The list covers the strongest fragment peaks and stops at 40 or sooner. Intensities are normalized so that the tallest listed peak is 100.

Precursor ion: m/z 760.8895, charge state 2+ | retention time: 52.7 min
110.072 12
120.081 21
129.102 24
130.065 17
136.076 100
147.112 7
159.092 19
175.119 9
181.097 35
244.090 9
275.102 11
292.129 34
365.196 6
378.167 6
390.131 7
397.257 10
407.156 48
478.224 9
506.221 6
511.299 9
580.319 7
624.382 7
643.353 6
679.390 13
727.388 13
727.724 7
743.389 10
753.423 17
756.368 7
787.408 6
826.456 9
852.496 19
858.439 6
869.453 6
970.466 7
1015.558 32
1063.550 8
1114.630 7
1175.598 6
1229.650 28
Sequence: YQDVYVELNHIK
Estimated probability: 0.99
Lower-ranked matches: none in contention
Calculated monoisotopic mass: 1519.7671 Da | Bonds covered: 9 of 11 | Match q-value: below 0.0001 | Source protein: TRIO and F-actin-binding protein (Triobp, Q99KW3) | Species: Mus musculus
Peak annotations:
* 147.112 = y1
* 397.257 = y3
* 511.299 = y4
* 624.382 = y5
* 753.423 = y6
* 852.496 = y7
* 1015.558 = y8
* 1114.630 = y9
* 1229.650 = y10
* 292.129 = b2
* 407.156 = b3
* 506.221 = b4
* 129.102 = y1-H2O
* 275.102 = b2-NH3
* 390.131 = b3-NH3
* 365.196 = int(LNH)
* 378.167 = int(DVY)
* 110.072 = imm H
* 136.076 = imm Y

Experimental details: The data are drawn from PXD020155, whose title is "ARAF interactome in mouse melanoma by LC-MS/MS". Species of origin: Mus musculus. Sample conditions: strain: NRAS-mutated mouse melanoma cells; material: cultured melanoma cells; medium: HAM F-12 with 10% fetal bovine serum; extract: anti-ARAF immunoprecipitation, on-bead tryptic digest. Enzymatic digestion was performed using trypsin. Fragment spectra were generated by HCD and measured on Q Exactive HF-X.